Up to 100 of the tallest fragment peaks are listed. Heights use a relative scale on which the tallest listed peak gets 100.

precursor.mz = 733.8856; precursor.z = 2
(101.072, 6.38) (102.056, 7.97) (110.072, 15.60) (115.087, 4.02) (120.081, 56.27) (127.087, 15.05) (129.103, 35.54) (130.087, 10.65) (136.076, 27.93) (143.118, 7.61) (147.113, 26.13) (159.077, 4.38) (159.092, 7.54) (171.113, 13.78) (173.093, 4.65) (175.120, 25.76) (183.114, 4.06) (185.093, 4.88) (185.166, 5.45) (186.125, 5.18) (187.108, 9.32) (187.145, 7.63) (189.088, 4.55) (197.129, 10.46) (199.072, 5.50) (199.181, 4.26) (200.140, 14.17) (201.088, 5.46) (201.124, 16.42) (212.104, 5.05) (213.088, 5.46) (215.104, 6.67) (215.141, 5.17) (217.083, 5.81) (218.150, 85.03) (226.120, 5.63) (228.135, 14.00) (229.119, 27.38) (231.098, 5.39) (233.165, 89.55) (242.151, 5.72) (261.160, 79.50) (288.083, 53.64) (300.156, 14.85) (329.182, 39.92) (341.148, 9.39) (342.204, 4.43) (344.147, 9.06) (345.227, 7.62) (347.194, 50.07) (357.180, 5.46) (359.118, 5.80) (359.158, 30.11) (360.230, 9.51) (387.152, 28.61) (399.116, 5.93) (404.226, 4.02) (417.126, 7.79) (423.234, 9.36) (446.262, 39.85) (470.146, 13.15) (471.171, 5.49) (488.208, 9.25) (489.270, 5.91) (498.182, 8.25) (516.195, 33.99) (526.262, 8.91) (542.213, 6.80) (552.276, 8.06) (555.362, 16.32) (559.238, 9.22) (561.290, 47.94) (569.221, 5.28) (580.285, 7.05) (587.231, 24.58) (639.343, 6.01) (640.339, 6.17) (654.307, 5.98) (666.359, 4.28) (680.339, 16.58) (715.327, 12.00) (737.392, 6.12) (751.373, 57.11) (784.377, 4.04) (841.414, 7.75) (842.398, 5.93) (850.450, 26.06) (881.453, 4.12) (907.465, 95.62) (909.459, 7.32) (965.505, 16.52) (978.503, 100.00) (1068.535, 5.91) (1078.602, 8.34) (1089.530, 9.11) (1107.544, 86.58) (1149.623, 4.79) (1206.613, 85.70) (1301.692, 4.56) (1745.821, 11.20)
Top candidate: FIVEAGVAQEFTR (confident, 99%)
Modifications: none
Molecular formula: C67H103N17O20
Precursor error: +0.1 ppm
Protein match: Succinate-semialdehyde dehydrogenase (sad, A0A7H8UGU0)
Protein positions: 272-284
Protein's organism: Enterobacter cloacae
What each peak is: 101.072 imm Q | 102.056 imm E | 120.081 imm F | 143.118 internal-VA-CO | 171.113 internal-VA | 173.093 internal-EA-CO | 175.120 y1 | 201.088 internal-EA | 201.124 internal-VE-CO | 228.135 internal-AGV | 229.119 internal-VE | 233.165 a2 | 261.160 b2 | 300.156 internal-VEA | 342.204 internal-IVE | 357.180 internal-VEAG | 360.230 b3 | 423.234 y3 | 489.270 b4 | 552.276 y4 | 680.339 y5 | 751.373 y6 | 850.450 y7 | 907.465 y8 | 978.503 y9 | 1089.530 y10-H2O | 1107.544 y10 | 1206.613 y11 | 1301.692 y12-H2O

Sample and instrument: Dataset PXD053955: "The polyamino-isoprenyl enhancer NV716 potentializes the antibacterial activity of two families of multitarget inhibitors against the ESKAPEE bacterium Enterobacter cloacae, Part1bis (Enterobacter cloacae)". Sample source (organism): Enterobacter cloacae. Proteins were proteolysed with trypsin. The mass spectrometer was Q Exactive Plus. Charge deconvolution was applied to those fragments whose charge was readable.